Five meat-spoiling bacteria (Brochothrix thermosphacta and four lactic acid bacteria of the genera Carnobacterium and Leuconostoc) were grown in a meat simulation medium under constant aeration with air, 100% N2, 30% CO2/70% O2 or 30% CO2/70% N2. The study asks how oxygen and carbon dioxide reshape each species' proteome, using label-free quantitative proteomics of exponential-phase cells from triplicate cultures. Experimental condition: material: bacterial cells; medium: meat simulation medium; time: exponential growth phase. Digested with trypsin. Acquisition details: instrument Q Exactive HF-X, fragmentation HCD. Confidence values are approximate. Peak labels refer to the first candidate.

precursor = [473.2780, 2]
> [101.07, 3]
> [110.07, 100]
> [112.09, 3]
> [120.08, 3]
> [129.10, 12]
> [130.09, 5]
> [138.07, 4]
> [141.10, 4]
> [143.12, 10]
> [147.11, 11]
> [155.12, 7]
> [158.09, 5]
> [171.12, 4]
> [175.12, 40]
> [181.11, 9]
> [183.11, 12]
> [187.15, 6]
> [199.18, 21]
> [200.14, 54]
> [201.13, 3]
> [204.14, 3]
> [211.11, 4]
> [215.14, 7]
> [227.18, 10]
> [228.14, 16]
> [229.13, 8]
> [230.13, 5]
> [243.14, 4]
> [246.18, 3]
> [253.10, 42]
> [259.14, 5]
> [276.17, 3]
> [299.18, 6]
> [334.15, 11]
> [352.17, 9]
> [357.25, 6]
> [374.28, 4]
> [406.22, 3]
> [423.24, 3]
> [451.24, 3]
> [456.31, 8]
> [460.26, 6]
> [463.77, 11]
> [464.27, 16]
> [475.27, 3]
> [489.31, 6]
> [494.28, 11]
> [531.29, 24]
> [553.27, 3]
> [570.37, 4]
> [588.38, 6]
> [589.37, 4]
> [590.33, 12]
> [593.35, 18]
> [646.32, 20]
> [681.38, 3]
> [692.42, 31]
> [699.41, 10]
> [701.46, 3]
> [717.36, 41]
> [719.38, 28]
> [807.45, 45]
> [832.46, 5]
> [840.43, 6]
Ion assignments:
- 175.12: y1
- 276.17: y2
- 590.33: y5
- 719.38: y6
- 832.46: y7
- 227.18: b2
- 158.09: y1-NH3
- 259.14: y2-NH3
- 199.18: a2
- 464.27: parent-H2O^2
- 101.07: immonium Q
- 112.09: immonium R-NH3
Putative IDs: {"LLESVQTR": 0.95}
Modifications: none
Formula: C40H72N12O14
Calculated monoisotopic mass: 944.5291 Da
Error: +13.0 ppm
Backbone bonds with an ion: 5 of 7
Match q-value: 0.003
Taxon: Leuconostoc gasicomitatum
Apparently also in the isolation window: HDVVAFTR (2+, m/z 472.76): b2 253.10, b3 352.17, y3 423.24, b4 451.24, y4 494.28, y5 593.35, y6 692.42, y7 807.45